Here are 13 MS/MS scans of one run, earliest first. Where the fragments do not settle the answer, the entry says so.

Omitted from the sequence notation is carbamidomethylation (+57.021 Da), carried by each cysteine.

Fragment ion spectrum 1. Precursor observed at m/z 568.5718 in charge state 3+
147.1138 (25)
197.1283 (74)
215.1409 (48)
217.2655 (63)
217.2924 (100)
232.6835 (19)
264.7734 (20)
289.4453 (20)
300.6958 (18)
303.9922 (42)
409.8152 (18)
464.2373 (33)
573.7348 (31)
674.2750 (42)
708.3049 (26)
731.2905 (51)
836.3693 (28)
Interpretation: none found
Observed mass: 1702.694 Da

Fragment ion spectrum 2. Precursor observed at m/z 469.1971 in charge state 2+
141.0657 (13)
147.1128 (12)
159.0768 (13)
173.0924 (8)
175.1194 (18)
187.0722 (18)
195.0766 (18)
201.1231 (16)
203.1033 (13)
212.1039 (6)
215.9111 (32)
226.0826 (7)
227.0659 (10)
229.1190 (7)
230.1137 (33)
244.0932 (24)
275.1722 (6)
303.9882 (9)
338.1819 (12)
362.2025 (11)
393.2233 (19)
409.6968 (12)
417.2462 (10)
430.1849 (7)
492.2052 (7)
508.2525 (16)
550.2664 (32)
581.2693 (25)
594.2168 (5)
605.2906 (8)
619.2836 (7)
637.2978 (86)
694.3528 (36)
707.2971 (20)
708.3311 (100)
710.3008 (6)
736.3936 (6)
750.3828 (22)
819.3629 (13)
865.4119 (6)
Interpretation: not identified
Observed mass: 936.380 Da

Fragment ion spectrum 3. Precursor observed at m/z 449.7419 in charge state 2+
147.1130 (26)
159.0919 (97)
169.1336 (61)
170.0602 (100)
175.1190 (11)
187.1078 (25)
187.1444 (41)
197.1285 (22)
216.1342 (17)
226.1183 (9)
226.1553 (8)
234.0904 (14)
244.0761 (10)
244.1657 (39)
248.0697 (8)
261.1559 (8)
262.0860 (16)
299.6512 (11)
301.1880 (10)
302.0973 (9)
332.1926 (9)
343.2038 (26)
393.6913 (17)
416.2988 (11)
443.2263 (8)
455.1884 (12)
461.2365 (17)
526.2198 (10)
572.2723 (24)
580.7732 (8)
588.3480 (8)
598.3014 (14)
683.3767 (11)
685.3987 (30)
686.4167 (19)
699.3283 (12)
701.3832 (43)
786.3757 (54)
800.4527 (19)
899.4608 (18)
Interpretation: no confident match
Observed mass: 897.469 Da

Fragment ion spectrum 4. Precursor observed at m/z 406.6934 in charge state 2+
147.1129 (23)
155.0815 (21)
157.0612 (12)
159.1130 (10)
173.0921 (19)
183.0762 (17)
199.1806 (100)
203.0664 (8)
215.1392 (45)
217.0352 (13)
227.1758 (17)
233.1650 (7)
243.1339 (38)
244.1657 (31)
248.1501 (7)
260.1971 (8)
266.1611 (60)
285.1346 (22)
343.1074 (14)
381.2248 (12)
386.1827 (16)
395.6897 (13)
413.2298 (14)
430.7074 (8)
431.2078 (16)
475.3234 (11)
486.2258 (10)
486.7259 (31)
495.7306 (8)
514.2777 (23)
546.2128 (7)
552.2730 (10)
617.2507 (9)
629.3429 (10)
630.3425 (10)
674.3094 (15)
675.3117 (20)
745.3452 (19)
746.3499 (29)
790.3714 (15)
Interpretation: unassigned
Observed mass: 811.372 Da

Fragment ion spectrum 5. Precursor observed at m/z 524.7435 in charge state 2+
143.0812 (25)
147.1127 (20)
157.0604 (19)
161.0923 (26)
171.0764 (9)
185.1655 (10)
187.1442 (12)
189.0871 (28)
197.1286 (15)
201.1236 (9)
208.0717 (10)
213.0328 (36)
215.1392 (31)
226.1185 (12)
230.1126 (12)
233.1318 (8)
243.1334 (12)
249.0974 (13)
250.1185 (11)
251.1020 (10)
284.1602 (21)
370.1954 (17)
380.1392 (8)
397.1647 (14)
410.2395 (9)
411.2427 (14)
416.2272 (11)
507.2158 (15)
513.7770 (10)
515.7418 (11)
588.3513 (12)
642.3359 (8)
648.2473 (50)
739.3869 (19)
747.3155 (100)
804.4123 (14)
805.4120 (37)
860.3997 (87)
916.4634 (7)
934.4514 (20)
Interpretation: unassigned
Observed mass: 1047.472 Da

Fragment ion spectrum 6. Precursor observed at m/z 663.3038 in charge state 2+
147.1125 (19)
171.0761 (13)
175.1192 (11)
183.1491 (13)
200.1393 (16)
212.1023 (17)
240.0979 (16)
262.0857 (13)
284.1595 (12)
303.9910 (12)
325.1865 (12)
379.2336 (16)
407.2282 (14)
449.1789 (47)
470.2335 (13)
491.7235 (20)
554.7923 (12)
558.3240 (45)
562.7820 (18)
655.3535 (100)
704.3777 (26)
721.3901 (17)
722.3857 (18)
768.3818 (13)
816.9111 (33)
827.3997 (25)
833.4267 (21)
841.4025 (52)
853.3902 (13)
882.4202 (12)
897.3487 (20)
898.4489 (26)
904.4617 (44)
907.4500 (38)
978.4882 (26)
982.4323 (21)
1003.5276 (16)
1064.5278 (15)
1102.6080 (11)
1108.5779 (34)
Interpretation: no reliable match
Observed mass: 1324.593 Da

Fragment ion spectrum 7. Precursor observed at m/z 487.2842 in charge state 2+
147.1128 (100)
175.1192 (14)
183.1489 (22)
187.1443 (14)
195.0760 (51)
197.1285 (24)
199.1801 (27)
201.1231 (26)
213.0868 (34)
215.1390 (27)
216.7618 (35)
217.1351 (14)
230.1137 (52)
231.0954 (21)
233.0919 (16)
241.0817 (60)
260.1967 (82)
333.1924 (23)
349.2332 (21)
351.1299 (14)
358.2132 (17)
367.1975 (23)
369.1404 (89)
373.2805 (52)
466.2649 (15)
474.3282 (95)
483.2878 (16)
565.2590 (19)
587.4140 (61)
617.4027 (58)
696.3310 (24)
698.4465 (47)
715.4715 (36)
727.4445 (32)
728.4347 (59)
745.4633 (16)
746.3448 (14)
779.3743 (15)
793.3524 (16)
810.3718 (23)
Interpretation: EEQLTLLK, 98%
Backbone bonds with an ion: 6 of 7
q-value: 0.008
Observed mass: 972.554 Da
Fragment annotation: 147.1128: y1; 187.1443: int LT-CO; 197.1285: int LT-H2O; 215.1390: int LT; 231.0954: a2; 241.0817: b2-H2O; 260.1967: y2; 349.2332: y6-H2O^2+; 369.1404: b3-H2O; 373.2805: y3; 474.3282: y4; 587.4140: y5; 698.4465: y6-NH3; 715.4715: y6

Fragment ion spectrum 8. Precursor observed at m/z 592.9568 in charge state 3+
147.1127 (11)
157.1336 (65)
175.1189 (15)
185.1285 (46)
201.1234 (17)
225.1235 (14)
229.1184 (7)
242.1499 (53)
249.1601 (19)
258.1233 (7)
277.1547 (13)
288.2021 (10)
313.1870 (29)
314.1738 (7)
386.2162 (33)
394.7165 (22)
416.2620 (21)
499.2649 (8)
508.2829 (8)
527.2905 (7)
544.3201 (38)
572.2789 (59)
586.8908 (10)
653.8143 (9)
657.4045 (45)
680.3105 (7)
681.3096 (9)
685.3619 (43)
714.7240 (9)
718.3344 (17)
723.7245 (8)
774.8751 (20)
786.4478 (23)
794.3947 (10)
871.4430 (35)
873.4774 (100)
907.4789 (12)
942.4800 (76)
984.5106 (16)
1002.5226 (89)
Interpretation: DILEQTRAEADTVCR, 50% or DLLEQTRAEADTVCR, 30%
Observed mass: 1775.849 Da
Fragment annotation (first sequence): 175.1189: y1; 201.1234: a2; 229.1184: b2; 653.8143: y11^2+; 718.3344: y12^2+; 774.8751: y13^2+

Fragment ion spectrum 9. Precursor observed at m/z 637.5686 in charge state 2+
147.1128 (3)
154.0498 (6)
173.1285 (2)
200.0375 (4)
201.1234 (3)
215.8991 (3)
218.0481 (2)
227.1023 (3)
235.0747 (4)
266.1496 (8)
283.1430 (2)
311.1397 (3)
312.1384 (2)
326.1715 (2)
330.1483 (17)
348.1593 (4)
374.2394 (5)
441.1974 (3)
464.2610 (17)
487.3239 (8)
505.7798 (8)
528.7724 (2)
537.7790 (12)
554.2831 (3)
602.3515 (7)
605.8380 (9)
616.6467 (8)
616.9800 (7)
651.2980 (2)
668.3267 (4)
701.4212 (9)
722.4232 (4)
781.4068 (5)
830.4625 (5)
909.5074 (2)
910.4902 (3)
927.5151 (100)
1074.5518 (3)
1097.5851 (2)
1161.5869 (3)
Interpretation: no confident match
Observed mass: 1273.123 Da

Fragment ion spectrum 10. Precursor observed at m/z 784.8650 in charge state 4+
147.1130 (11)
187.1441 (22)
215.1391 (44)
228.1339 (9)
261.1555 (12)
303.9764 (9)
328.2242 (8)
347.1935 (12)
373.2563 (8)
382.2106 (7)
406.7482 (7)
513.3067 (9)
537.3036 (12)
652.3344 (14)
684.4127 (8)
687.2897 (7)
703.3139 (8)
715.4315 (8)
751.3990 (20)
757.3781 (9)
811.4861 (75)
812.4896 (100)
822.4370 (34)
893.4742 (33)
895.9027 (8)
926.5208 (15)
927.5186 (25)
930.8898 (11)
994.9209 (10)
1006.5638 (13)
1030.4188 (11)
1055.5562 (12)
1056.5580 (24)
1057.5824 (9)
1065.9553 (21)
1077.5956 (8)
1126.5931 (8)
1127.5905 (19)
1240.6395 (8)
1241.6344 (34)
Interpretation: not identified
Observed mass: 3135.431 Da
Seems to contain ions of: TLINAEDPPMIVVR (2+, m/z 784.43): 215.1391: b2; 328.2242: b3; 373.2563: y3; 513.3067: b5; 757.3781: b7; 811.4861: y7; 1055.5562: y9; 1126.5931: y10; 1240.6395: y11

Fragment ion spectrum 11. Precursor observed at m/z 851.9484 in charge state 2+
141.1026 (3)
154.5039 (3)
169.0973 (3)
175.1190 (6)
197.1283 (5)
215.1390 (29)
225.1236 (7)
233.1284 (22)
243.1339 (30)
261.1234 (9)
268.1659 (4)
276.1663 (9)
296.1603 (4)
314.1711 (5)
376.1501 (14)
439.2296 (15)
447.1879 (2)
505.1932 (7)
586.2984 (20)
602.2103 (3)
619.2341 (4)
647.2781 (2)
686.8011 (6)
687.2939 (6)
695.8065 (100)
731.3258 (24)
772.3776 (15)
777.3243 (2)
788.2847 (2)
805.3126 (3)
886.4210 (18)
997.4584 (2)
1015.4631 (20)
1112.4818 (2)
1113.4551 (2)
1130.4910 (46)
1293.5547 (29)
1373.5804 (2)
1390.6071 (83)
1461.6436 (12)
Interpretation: no reliable match
Observed mass: 1701.882 Da
Seems to contain ions of: ELAPYDENWFYTR (2+, m/z 852.39): 175.1190: y1; 243.1339: b2; 276.1663: y2; 314.1711: b3; 439.2296: y3; 586.2984: y4; 772.3776: y5; 886.4210: y6; 1015.4631: y7; 1130.4910: y8; 1293.5547: y9; 1390.6071: y10; 1461.6436: y11

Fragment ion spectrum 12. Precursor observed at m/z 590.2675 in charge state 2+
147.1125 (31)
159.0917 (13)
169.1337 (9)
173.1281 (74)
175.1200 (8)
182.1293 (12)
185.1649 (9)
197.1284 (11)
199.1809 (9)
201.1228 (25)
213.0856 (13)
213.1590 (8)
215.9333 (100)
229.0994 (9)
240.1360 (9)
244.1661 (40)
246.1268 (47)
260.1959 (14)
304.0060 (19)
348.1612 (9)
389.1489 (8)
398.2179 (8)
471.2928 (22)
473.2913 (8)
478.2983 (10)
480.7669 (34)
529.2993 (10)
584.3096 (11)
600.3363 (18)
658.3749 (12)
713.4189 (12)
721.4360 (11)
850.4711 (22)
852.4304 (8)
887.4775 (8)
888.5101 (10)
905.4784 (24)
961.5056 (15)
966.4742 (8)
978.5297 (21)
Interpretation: unassigned
Observed mass: 1178.520 Da

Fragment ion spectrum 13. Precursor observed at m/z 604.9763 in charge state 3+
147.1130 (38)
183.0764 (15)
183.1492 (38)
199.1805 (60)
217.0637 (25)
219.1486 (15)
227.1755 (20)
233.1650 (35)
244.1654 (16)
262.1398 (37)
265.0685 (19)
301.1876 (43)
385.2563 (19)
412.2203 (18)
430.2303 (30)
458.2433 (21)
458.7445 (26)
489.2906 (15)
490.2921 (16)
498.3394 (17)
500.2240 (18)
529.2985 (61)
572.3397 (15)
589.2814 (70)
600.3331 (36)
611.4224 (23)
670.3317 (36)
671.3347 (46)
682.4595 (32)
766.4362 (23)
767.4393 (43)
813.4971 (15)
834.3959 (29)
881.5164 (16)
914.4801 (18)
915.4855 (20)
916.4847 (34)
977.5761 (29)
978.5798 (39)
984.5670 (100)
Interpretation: none found
Observed mass: 1811.907 Da
Seems to contain ions of: LIGNMALLPIR (2+, m/z 605.87): 227.1755: b2; 385.2563: y3; 498.3394: y4; 611.4224: y5; 682.4595: y6; 813.4971: y7; 984.5670: y9

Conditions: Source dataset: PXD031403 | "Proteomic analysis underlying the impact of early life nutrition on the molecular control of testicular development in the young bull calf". Sample organism: Bos taurus. Digestion protease: trypsin. Mass spectrometer Q Exactive, fragmentation HCD.